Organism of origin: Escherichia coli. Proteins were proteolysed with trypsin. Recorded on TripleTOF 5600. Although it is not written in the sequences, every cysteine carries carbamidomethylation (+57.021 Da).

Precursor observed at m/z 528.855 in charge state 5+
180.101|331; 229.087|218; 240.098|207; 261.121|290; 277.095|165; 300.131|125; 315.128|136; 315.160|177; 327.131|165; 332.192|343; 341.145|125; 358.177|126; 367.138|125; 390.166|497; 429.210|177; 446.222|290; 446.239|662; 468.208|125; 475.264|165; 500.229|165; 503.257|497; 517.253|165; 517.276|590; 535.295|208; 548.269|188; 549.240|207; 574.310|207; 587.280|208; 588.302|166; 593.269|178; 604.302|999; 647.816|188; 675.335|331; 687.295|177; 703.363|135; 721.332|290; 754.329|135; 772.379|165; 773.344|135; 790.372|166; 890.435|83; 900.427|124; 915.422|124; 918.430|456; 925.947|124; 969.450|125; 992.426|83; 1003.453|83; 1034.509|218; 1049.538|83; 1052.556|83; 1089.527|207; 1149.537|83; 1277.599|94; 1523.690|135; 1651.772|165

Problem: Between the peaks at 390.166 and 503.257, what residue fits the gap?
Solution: The match is leucine or isoleucine (L/I): gap 113.091, residue mass 113.084.

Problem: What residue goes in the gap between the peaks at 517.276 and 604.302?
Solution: The difference is 87.026, which corresponds to serine (S), residue mass 87.032.

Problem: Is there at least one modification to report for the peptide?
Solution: Reportable modification: yes; oxidation on M2.

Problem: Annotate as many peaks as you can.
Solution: 332.192 [y3 +NAK]; 446.239 [y4 +N]; 517.276 [y5 +A]; 604.302 [y6 +S]; 675.335 [y7 +A]; 790.372 [y8 +D]; 918.430 [y10 +GA]; 390.166 [b3 +LM[Oxidation]E]; 503.257 [b4 +I]; 548.269 [b9 2+]; 647.816 [b11 2+ +AQ]; 1651.772 [b14 +QQT]; 890.435 [b16 2+ +AG]; 925.947 [b17 2+ +A]; 315.160 [y3-NH3]; 429.210 [y4-NH3]; 587.280 [y6-NH3]; 773.344 [y8-NH3]; 900.427 [y10-H2O]; 1149.537 [b10-NH3]; 1277.599 [b11-NH3]; 475.264 [a4]; 300.131 [int(ANN)]; 315.128 [int(AGAD)]

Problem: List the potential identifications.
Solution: LM[Oxidation]EIAQQQHAQQQTAGADASANNAK
Match probability: 99%

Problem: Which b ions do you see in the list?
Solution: b3, b4, b9, b11, b14, b16 and b17.

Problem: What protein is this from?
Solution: Chaperone protein DnaK (dnaK, P0A6Z0), residues 598 to 622.